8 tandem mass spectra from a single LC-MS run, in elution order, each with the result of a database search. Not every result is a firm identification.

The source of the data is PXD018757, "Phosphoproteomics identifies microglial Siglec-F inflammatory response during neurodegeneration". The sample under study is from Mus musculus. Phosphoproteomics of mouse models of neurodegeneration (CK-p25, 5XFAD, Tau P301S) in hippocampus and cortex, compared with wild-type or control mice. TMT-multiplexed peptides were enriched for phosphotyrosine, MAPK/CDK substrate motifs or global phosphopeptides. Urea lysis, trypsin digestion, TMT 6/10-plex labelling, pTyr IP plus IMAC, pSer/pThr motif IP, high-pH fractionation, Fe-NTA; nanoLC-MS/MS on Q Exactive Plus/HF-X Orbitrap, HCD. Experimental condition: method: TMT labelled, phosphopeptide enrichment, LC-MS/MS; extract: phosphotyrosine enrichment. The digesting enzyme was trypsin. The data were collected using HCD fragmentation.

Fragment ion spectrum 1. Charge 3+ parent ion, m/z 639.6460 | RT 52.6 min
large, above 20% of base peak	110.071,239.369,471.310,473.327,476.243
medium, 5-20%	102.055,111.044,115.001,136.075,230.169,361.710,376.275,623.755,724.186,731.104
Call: [TMT6plex]-IQHNNDY[Phospho]SYPK[TMT6plex]
P(correct): 55%
Alternatives: [TMT6plex]-IQHNNDYSY[Phospho]PK[TMT6plex] (35%); [TMT6plex]-IQHNNDYS[Phospho]YPK[TMT6plex] (5%)
The peaks do not settle the modification site.
Source protein: Trafficking protein particle complex 8 (Trappc8, A0A286YCX6)
Organism: Mus musculus
Ions assigned for the first candidate:
110.071 → immonium H
136.075 → immonium Y
230.169 → intact tag
361.710 → b4++
376.275 → y1
471.310 → b2
473.327 → y2
476.243 → b6++

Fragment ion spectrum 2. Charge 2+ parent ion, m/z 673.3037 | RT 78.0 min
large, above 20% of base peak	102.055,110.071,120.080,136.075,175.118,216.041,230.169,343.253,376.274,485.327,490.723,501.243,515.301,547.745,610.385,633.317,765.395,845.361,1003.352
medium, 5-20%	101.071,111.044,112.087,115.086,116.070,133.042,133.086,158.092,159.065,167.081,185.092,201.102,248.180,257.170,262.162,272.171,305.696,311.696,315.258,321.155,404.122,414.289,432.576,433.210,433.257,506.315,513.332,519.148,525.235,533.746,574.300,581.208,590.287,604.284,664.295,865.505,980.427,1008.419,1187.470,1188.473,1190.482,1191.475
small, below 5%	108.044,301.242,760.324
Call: [TMT6plex]-IY[Phospho]SGDYYR
P(correct): 65%
Alternatives: [TMT6plex]-IYSGDY[Phospho]YR (35%)
The peaks do not settle the modification site.
Ions assigned for the first candidate:
112.087 → immonium R-NH3
136.075 → immonium Y
158.092 → y1-NH3
175.118 → y1
216.041 → immonium Y(ph)
230.169 → intact tag
315.258 → a1
321.155 → y2-NH3
343.253 → b1
501.243 → y3
664.295 → parent-H2O++
760.324 → y6
845.361 → b5
980.427 → a6
1003.352 → y7
1008.419 → b6

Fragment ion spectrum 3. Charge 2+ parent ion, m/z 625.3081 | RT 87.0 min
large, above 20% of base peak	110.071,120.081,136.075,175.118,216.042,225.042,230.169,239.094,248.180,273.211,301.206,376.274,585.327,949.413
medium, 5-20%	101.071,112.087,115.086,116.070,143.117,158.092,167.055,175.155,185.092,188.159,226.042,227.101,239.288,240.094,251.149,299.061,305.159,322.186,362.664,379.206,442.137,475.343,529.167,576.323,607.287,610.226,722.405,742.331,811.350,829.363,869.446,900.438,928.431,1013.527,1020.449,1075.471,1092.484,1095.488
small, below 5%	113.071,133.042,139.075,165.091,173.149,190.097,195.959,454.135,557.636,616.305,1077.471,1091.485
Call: [TMT6plex]-APTY[Phospho]SVFR
P(correct): 95%
Molecular formula: C52[13C]4H86N12[15N]O17P
Bond coverage: 5 of 7
Source protein: Disks large-associated protein 3 (Dlgap3, Q6PFD5)
Organism: Mus musculus
Ions assigned:
112.087 → immonium R-NH3
120.081 → immonium F
136.075 → immonium Y
158.092 → y1-NH3
175.118 → y1
216.042 → immonium Y(ph)
230.169 → intact tag
273.211 → a1
301.206 → b1
305.159 → y2-NH3
322.186 → y2
442.137 → int. PTY[Phospho]
529.167 → int. PTY[Phospho]S
576.323 → parent-H3PO4++
616.305 → parent-H2O++
742.331 → b4
811.350 → b5-H2O
829.363 → b5
900.438 → a6
928.431 → b6
949.413 → y7

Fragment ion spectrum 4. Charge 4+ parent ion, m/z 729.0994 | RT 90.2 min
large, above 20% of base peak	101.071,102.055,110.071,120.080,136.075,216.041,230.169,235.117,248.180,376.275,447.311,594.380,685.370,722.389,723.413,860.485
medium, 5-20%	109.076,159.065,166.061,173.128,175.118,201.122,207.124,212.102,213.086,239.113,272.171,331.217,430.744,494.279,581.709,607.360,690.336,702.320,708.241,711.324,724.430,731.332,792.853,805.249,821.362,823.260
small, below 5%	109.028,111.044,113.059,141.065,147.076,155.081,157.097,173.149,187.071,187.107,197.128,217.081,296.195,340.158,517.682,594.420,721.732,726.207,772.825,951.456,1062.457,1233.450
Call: [TMT6plex]-TYIDPHTY[Phospho]EDPNQAVHEFAK[TMT6plex]
P(correct): 90%
Alternatives: [TMT6plex]-TYIDPHT[Phospho]YEDPNQAVHEFAK[TMT6plex] (5%)
The peaks do not settle the modification site.
Molecular formula: C123[13C]8H192N29[15N]2O42P
Bond coverage: 11 of 19
Source protein: Ephrin type-A receptor 5 (Epha5, Q60629)
Organism: Mus musculus
Ions assigned for the first candidate:
101.071 → immonium Q
102.055 → immonium E
110.071 → immonium H
120.080 → immonium F
136.075 → immonium Y
207.124 → int. PH-CO
212.102 → int. PN
213.086 → int. DP
216.041 → immonium Y(ph)
230.169 → intact tag
235.117 → int. PH
239.113 → int. HT
331.217 → b1
340.158 → int. PNQ
376.275 → y1
430.744 → y5++
447.311 → y2
494.279 → b2
594.380 → y3
607.360 → b3
685.370 → y10++
708.241 → int. PHTY[Phospho]E
722.389 → b4
723.413 → y4
731.332 → y16+++
772.825 → b10++
821.362 → b11++
823.260 → int. PHTY[Phospho]ED
860.485 → y5

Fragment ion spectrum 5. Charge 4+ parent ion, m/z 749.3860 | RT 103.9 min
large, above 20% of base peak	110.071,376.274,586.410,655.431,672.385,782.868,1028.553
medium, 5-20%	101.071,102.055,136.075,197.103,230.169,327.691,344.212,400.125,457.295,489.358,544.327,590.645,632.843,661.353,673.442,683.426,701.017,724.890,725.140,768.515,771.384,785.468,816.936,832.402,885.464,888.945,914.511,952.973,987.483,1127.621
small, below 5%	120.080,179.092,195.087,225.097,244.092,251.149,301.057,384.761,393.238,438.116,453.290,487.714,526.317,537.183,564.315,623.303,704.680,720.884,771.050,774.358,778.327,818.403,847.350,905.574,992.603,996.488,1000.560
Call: [TMT6plex]-NLSQIENVHGY[Phospho]VLQSHIS[Phospho]PLK[TMT6plex]
P(correct): 99%
Molecular formula: C122[13C]8H212N32[15N]2O42P2
Bond coverage: 18 of 20
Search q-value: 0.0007
Source protein: Disks large homolog 2 (Dlg2, Q91XM9)
Organism: Mus musculus
Ions assigned:
101.071 → immonium Q
102.055 → immonium E
110.071 → immonium H
136.075 → immonium Y
195.087 → int. HG
197.103 → int. SH-CO
225.097 → int. SH
230.169 → intact tag
244.092 → int. EN
251.149 → int. HI
301.057 → int. GY[Phospho]
344.212 → b1
376.274 → y1
384.761 → y5-H3PO4++
400.125 → int. GY[Phospho]V
438.116 → int. HGY[Phospho]
453.290 → y6-H3PO4++
457.295 → b2
489.358 → y2
526.317 → b3-H2O
537.183 → int. VHGY[Phospho]
544.327 → b3
586.410 → y3
623.303 → y13+++
632.843 → b9++
655.431 → y4-H3PO4
661.353 → b10++
672.385 → b4
724.890 → parent-H3PO4++++
725.140 → parent-H3PO4++++ iso1
768.515 → y5-H3PO4
774.358 → b11-NH3++
782.868 → b11++
785.468 → b5
816.936 → y12-H3PO4++
832.402 → b12++
885.464 → y13-H3PO4++
888.945 → b13++
905.574 → y6-H3PO4
914.511 → b6
952.973 → b14++
987.483 → b15-H2O++
992.603 → y7-H3PO4
996.488 → b15++
1000.560 → a7
1028.553 → b7
1127.621 → b8

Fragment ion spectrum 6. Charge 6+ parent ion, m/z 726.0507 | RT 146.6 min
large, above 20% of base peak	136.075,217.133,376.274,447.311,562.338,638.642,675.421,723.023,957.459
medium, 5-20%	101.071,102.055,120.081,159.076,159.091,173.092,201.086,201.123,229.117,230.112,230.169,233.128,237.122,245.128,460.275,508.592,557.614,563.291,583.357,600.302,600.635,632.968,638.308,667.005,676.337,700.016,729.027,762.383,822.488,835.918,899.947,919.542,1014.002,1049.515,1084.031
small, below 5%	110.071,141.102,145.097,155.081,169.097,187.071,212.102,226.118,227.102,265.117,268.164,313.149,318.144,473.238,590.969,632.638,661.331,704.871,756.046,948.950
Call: [TMT6plex]-VK[TMT6plex]VENHY[Phospho]DFQDIASVVALTQTYATAEPFIDAK[TMT6plex]
P(correct): 90%
Molecular formula: C187[13C]12H308N42[15N]3O61P
Bond coverage: 15 of 31
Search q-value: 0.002
Source protein: Synapsin-2 (Syn2, Q64332)
Organism: Mus musculus
Ions assigned:
101.071 → immonium Q
102.055 → immonium E
110.071 → immonium H
120.081 → immonium F
136.075 → immonium Y
145.097 → int. AT-CO
155.081 → int. AT-H2O
159.076 → int. AS
173.092 → int. AT
187.071 → int. DA
201.086 → int. AE
201.123 → int. VE-CO
212.102 → int. TQ-H2O
217.133 → int. PF-CO
227.102 → int. EP
229.117 → int. VE
230.112 → int. TQ
230.169 → intact tag
237.122 → int. TY-CO
245.128 → int. PF
265.117 → int. TY
376.274 → y1
447.311 → y2
460.275 → y6++
473.238 → int. PFID
508.592 → b8+++
557.614 → b9+++
562.338 → y3
583.357 → b6++
600.302 → b10+++
600.635 → b10+++ iso1
638.642 → b11+++
675.421 → y4
676.337 → b12+++
700.016 → b13+++
704.871 → b7++
729.027 → b14+++
762.383 → b8++
822.488 → y5
835.918 → b9++
899.947 → b10++
919.542 → y6
948.950 → b11-NH3++
957.459 → b11++
1014.002 → b12++
1049.515 → b13++
1084.031 → b14-H2O++

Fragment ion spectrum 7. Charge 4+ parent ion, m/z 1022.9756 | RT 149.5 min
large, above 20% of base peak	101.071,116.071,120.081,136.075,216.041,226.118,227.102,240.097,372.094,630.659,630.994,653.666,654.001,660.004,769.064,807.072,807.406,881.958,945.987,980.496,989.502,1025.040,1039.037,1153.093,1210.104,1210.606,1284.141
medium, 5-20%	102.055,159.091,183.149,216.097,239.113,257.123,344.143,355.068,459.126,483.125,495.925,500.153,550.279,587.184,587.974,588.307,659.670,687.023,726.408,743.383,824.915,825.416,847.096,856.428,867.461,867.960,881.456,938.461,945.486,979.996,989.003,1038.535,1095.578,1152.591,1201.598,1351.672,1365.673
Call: [TMT6plex]-NRPEERPTFEYIQSVLDDFYTATESQY[Phospho]QQQP
P(correct): 45%
Alternatives: [TMT6plex]-NRPEERPTFEYIQSVLDDFY[Phospho]TATESQYQQQP (40%)
The peaks do not settle the modification site.
Source protein: Tyrosine-protein kinase HCK (Hck, P08103)
Organism: Mus musculus
Ions assigned for the first candidate:
101.071 → immonium Q
102.055 → immonium E
116.071 → y1
120.081 → immonium F
136.075 → immonium Y
216.041 → immonium Y(ph)
216.097 → int. QS
226.118 → y2-H2O
227.102 → y2-NH3
257.123 → int. QQ
344.143 → int. LDD
372.094 → int. QY[Phospho]
459.126 → int. SQY[Phospho]
495.925 → b10+++
500.153 → int. QY[Phospho]Q
550.279 → b11+++
587.184 → int. SQY[Phospho]Q
587.974 → b12+++
588.307 → b12+++ iso1
630.659 → b13+++
630.994 → b13+++ iso1
659.670 → b14+++
660.004 → b14+++ iso1
726.408 → b4
743.383 → b10++
807.072 → b18+++
807.406 → b18+++ iso1
824.915 → b11++
825.416 → b11++ iso1
881.456 → b12++
881.958 → b12++ iso1
945.486 → b13++
945.987 → b13++ iso1
979.996 → b14-H2O++
980.496 → b14-NH3++
989.003 → b14++
989.502 → b14++ iso1
1038.535 → b15++
1039.037 → b15++ iso1
1152.591 → b17++
1153.093 → b17++ iso1
1201.598 → b18-NH3++
1210.104 → b18++
1210.606 → b18++ iso1

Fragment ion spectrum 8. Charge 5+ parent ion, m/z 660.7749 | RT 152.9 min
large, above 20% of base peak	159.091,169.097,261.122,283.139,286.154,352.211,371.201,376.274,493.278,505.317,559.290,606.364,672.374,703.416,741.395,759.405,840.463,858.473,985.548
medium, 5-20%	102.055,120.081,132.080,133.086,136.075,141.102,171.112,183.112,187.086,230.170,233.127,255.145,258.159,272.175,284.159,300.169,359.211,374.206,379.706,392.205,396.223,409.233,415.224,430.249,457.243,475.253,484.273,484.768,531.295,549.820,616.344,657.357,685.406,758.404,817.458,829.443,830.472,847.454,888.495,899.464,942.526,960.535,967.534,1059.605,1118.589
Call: [TMT6plex]-EAEISVPYLTSITALVVWLPANPTEK[TMT6plex]
P(correct): 99%
Molecular formula: C148[13C]8H249N31[15N]2O44
Bond coverage: 15 of 25
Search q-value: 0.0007
Source protein: Microtubule-associated protein 1A (Map1a, Q9QYR6)
Organism: Mus musculus
Ions assigned:
102.055 → immonium E
136.075 → immonium Y
141.102 → int. PA-CO
159.091 → immonium W
169.097 → int. PA
230.170 → intact tag
233.127 → int. PY-CO
258.159 → int. VW-CO
261.122 → int. PY
272.175 → int. WL-CO
283.139 → int. PAN
284.159 → int. SVP
286.154 → int. VW
300.169 → int. WL
352.211 → y4++
359.211 → b1
374.206 → int. PYL
376.274 → y1
396.223 → int. LPAN
409.233 → y5++
430.249 → b2
475.253 → int. PYLT
484.273 → y7-H2O++
484.768 → y7-NH3++
493.278 → y7++
505.317 → y2
531.295 → a3
549.820 → y8++
559.290 → b3
606.364 → y3
672.374 → b4
685.406 → y4-H2O
703.416 → y4
741.395 → b5-H2O
759.405 → b5
817.458 → y5
840.463 → b6-H2O
858.473 → b6
888.495 → y6
967.534 → y7-H2O
985.548 → y7
1118.589 → b8